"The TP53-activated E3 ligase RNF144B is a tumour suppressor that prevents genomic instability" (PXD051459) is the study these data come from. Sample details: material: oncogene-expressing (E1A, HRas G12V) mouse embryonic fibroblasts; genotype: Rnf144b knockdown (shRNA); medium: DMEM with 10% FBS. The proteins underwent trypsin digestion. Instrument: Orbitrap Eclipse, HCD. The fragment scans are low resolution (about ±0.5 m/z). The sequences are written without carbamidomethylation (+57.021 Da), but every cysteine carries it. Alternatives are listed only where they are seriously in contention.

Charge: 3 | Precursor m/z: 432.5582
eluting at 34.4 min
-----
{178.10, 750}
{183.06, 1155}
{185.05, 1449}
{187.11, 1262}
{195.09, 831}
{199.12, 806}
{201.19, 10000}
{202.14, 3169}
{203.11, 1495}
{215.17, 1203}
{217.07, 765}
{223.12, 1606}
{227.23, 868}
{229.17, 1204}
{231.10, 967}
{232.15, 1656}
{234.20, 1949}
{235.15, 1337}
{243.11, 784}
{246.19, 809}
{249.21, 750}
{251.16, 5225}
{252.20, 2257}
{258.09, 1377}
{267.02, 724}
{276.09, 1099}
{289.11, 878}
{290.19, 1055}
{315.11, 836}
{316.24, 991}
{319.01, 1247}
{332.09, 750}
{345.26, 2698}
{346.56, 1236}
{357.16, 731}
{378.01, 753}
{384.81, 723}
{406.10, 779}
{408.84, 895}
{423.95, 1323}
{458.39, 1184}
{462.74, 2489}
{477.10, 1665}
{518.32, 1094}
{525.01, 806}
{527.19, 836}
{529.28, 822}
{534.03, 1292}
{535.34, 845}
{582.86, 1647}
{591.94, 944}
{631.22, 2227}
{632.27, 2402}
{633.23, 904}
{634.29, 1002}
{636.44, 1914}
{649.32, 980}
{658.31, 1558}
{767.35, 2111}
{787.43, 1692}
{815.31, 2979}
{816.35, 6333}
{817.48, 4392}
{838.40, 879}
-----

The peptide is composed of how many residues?
Its length is 11 residues.

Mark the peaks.
mz,ion
232.15,y2 +GR
345.26,y3 +L
458.39,y4 +L
529.28,y5 +A
658.31,y6 +E
787.43,y7 +E
462.74,y8^2+ +H
527.19,y9^2+ +E
591.94,y10^2+ +E
243.11,b2 +LE
767.35,b6
838.40,b7 +A
215.17,a2 or y2-17

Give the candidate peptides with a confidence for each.
LEEHEEALLGR, probability 99%